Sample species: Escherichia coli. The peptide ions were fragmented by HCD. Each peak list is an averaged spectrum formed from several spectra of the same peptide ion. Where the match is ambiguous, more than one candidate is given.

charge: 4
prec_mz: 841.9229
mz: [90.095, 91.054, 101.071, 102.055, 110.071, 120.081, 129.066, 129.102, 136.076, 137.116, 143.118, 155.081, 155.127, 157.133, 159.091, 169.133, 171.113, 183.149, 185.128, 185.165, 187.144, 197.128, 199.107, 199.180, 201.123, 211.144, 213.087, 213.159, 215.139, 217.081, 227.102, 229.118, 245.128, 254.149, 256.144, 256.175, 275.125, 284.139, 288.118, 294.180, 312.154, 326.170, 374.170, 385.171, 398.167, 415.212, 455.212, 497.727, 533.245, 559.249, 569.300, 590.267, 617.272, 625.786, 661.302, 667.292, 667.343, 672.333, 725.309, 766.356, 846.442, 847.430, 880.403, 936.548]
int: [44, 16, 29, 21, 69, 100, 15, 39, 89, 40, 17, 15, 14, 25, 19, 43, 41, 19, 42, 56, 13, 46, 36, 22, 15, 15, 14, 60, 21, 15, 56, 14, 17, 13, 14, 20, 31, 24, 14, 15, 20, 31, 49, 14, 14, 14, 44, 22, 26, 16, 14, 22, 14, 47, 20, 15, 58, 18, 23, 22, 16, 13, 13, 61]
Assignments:
  101.071 imm(Q)
  102.055 imm(E)
  110.071 imm(H)
  120.081 imm(F)
  136.076 imm(Y)
  275.125 b2
  326.170 int(PVE)
  385.171 b3-H2O
  455.212 int(PVEE)
  497.727 b8²⁺
  533.245 b9²⁺
  590.267 b10²⁺
  617.272 b11-NH3²⁺
  625.786 b11²⁺
  661.302 b12²⁺
  667.292 b5
  766.356 b6
  880.403 b7
Candidate: HHQTYVNNANAALESLPEF(+0.98)ANLPVEELITK(+0.98) 90%
Formula: C150H230N38O50; Calculated monoisotopic mass: 3363.6623 Da; Matched intensity: 34%; Bonds covered: 9 of 29; Protein match: Superoxide dismutase [Mn] (sodA, P00448); Position in protein: 31-60; Residues whose order the peaks leave open: Q3-Y5, L13-K30